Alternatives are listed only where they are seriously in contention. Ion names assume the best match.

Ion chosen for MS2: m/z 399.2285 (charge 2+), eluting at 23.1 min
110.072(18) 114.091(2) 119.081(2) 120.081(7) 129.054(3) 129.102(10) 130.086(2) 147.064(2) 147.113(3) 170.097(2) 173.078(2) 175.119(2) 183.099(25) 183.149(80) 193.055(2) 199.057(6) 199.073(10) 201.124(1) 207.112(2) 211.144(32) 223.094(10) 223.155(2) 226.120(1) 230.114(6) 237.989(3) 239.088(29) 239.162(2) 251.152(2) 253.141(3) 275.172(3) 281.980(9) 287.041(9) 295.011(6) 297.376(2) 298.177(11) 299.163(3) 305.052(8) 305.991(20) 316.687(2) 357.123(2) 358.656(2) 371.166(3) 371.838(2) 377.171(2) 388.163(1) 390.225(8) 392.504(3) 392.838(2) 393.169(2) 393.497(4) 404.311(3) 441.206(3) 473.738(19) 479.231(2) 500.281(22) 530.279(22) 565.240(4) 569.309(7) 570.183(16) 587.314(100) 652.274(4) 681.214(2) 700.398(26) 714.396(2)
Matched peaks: 147.11 y1+ | 275.17 y2+ | 500.28 y4+ | 587.31 y5+ | 700.40 y6+ | 211.14 b2+ | 298.18 b3+ | 129.10 y1-H2O+ | 130.09 y1-NH3+ | 569.31 y5-H2O+ | 183.15 a2+ | 390.23 parent-H2O++ | 201.12 internal-IS | 226.12 internal-PQ | 441.21 internal-SPQQ
Top hit: PISPQQK
Confidence: 95%
Mods: none; Calculated mass: 796.4443 Da; Precursor mass error: -2.3 ppm; Explained intensity: 51%; Cleavages seen: 5 of 6; Observed mass: 796.442 Da; Order taken from the database: P4-Q5

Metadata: This one is from Homo sapiens. The digesting enzyme was trypsin. These are HCD spectra.